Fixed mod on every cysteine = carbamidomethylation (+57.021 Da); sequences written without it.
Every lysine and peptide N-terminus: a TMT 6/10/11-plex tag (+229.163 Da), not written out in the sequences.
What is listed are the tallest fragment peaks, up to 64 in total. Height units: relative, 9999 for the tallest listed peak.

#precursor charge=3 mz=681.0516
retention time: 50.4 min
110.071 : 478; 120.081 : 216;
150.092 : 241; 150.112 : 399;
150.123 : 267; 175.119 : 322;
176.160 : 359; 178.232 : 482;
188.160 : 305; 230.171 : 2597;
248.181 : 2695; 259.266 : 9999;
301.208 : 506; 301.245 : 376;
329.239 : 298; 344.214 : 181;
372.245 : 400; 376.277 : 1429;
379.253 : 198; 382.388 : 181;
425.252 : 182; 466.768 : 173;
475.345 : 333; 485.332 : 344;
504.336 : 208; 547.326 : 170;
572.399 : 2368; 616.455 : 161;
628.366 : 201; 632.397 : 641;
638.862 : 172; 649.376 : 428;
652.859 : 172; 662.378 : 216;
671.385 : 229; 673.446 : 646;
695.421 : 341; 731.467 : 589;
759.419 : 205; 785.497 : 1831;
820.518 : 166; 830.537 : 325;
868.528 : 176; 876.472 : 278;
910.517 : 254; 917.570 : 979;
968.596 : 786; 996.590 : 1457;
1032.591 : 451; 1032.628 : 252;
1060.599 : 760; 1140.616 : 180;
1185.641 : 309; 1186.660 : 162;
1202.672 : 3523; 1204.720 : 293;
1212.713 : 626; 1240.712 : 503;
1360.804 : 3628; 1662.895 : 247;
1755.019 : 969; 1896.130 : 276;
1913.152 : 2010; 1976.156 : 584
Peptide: M(+15.99)KDM(+15.99)QPFTPVK (prob. 0.90)
Chemical formula: C83[13C]12H156N17[15N]3O24S2
Calculated mass: 2040.1356 Da
Mass error: -1.3 ppm
Organism: Bacillus subtilis
Precursor neutral mass: 2040.133 Da
Peak identities: 120.08 [F immonium], 230.17 [cleaved tag], 376.28 [y1], 425.25 [b3++], 475.35 [y2], 572.40 [y3], 673.45 [y4], 785.50 [b3-CH4SO], 820.52 [y5], 917.57 [y6]

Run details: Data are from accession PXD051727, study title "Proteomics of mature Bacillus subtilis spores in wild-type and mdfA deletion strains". The specimen is from Bacillus subtilis PY79. Conditions of this sample: strain: PY79; material: mature spores; extract: high pH reversed-phase peptide fraction; fraction: 7. Protease used: trypsin. The mass spectrometer used for acquisition was Orbitrap Fusion.